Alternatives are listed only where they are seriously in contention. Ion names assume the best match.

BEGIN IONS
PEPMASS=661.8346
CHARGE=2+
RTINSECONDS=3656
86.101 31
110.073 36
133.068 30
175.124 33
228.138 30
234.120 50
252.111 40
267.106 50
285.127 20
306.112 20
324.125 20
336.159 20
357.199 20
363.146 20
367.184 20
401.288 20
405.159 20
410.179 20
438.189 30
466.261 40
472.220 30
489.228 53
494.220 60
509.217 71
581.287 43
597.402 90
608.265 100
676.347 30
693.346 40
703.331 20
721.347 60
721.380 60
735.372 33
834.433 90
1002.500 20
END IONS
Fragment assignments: 489.228 [y5], 228.138 [b3], 494.220 [b5], 608.265 [b6], 721.347 [b7], 834.433 [b8], 466.261 [b9²⁺], 1002.500 [b10], 472.220 [y5-NH3], 703.331 [b7-H2O], 693.346 [a7], 306.112 [GEH-H2O internal], 324.125 [GEH internal], 110.073 [imm H]
Top candidate: VAGEHNILPASTN (99%)
Formula: C56H91N17O20
Calculated monoisotopic mass: 1321.6626 Da
Precursor error: -6.0 ppm
Matched intensity: 45%
Bonds covered: 7 of 12
Species: Helicobacter pylori
Specificity: one end was not made by the enzyme
Order not shown by the fragments: V1-G3, E4-H5, S11-N13

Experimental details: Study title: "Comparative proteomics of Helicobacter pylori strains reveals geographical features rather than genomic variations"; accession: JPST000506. Experimental condition: organism: Helicobacter pylori. Enzyme used for proteolysis: trypsin.